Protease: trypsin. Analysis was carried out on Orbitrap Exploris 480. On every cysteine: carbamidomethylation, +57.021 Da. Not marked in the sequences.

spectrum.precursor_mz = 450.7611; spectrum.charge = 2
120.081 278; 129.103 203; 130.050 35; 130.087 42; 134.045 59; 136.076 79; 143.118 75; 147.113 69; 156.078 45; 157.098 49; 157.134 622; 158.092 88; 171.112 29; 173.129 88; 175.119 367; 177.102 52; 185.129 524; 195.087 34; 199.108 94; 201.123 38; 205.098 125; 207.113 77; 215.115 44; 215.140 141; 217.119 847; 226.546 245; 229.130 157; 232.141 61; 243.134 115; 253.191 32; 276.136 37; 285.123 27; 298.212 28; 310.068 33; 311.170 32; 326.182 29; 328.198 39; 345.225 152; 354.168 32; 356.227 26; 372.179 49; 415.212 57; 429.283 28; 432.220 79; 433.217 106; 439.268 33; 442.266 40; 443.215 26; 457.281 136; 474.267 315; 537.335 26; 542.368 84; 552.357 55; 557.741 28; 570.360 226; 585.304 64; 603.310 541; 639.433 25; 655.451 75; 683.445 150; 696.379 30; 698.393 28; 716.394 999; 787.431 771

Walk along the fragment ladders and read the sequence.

Precursor record: m/z 450.7611 | charge 2+ | neutral mass 899.508 Da.

For the y series, read from the C-terminus and start from water plus a proton (19.018):
y1 175.119: +156.101 = R
y2 232.141: +57.022 = G
y3 345.225: +113.084 = L/I
y4 474.267: +129.042 = E
y5 603.310: +129.043 = E
y6 716.394: +113.084 = L/I
y7 787.431: +71.037 = A
Gap between the last y ion and the whole peptide (MH+): 113.08 = L/I

The b series goes from the N-terminus, and its starting value is a proton (1.007):
b2 185.129: +184.122 = possibly A + L/I (order not shown)
b3 298.212: +113.083 = L/I

Calculated mass 899.508 Da; matched peptide IALEELGR. Note that the steps do not separate L from I.

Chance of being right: 99%
Labelled peaks: y1 at 175.119 | y2 at 232.141 | y3 at 345.225 | y4 at 474.267 | y5 at 603.310 | y6 at 716.394 | y7 at 787.431 | b2 at 185.129 | b3 at 298.212 | y1-NH3 at 158.092 | y2-NH3 at 215.115 | y3-NH3 at 328.198 | y5-H2O at 585.304 | a2 at 157.134 | int. LG-CO at 143.118 | int. LG at 171.112 | int. LE-CO at 215.140 | int. LE at 243.134 | int. LEE-H2O at 354.168 | int. LEE at 372.179 | int. ALEE at 443.215